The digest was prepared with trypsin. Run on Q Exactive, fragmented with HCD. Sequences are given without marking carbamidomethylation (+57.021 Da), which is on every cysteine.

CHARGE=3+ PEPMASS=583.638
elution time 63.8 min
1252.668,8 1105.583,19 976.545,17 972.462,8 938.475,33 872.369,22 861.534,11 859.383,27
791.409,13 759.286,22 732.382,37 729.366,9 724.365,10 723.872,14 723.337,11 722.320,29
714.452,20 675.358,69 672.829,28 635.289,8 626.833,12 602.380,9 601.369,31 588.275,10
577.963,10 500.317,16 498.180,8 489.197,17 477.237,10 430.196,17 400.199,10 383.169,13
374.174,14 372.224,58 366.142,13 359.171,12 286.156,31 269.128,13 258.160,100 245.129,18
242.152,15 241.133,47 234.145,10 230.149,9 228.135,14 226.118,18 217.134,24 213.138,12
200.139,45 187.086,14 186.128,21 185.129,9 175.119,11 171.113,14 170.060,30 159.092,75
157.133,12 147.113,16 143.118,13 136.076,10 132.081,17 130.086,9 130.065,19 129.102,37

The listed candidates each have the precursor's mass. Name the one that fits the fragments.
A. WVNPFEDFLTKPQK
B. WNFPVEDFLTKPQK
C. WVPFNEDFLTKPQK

Answer A: WVNPFEDFLTKPQK.

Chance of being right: 0.99
Interpreted peaks: a2 258.160 | Imm-W 159.092 | y11 2+ 675.358 | y3 372.224 | y1-H2O 129.102 | y12 2+ 732.382 | y5 601.369 | b2 286.156 | PF-CO internal 217.134 | y6 714.452 | y9 1105.583 | PF internal 245.129 | PQ internal 226.118 | PFED internal 489.197 | y8 976.545 | y4 500.317 | y1 147.113 | y4-NH3 2+ 242.152 | y12-NH3 2+ 723.872 | PFE internal 374.174 | b3-NH3 383.169 | y10 2+ 626.833 | NPF internal 359.171 | p-NH3 3+ 577.963 | b3 400.199 | DFLT internal 477.237 | TK internal 230.149 | b12-NH3 2+ 729.366 | y1-NH3 130.086 | y10 1252.668